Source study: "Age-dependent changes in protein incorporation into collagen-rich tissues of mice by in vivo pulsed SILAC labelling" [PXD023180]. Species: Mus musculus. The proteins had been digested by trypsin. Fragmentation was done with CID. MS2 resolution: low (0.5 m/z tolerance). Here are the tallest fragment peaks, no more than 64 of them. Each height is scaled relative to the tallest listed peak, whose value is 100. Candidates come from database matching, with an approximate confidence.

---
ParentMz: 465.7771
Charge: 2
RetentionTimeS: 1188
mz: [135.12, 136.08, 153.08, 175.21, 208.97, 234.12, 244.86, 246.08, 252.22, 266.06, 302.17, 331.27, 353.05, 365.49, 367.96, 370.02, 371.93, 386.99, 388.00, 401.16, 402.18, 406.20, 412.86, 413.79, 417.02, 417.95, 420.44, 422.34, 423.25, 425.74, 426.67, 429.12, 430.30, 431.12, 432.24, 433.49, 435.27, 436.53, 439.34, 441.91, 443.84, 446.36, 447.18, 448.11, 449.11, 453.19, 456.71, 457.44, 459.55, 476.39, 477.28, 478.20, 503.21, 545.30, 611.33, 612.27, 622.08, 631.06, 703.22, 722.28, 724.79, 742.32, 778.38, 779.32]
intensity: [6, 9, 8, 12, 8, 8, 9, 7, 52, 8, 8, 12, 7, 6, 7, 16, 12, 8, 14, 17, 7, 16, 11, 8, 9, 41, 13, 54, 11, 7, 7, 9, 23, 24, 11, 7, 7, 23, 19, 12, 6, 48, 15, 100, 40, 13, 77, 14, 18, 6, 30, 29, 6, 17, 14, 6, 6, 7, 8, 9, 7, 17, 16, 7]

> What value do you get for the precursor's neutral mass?
M = (m/z − 1.00728) × 2 = 929.540 Da.

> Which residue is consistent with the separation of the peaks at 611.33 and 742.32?
A residue mass of 131.04, that of methionine (M), matches the observed gap of 130.99.

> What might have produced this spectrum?
#1 STMK[Label:13C(6)]PVQK[Label:13C(6)]: 98%

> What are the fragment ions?
135.12 y1-H2O
136.08 y1-NH3
153.08 y1
302.17 b3-H2O
371.93 y6++
422.34 y7++
456.71 parent-H2O++
477.28 y4
611.33 y5
612.27 y5 isotope
742.32 y6
778.38 b7
779.32 b7 isotope